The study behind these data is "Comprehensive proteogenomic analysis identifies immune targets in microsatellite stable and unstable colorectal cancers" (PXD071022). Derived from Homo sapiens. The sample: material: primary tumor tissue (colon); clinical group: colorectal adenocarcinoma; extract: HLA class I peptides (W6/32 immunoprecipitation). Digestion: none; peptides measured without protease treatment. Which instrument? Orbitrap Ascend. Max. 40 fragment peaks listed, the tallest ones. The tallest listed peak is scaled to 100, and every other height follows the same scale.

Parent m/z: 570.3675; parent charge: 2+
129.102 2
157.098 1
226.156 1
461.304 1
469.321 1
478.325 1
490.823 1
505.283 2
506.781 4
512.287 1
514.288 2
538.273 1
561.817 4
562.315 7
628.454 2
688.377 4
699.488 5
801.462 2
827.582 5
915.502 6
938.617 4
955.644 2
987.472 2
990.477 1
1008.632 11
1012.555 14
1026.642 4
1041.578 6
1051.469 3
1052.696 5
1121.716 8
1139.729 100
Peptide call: SPQKAKRIVL (0.99)
Elemental formula: C51H94N16O13; Calculated monoisotopic mass: 1138.7186 Da; Bond coverage: 6 of 9; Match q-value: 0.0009; Protein match: Chloride anion exchanger (SLC26A3, P40879); Measured neutral mass: 1138.720 Da; Residues the ladder does not order: K6-V9
Explained peaks: {"1139.729": "precursor+", "1008.632": "b9+", "827.582": "y7+", "699.488": "y6+", "1052.696": "y9+", "938.617": "y8-NH3+", "955.644": "y8+", "628.454": "y5+", "478.325": "y8++", "157.098": "a2+", "512.287": "b5+"}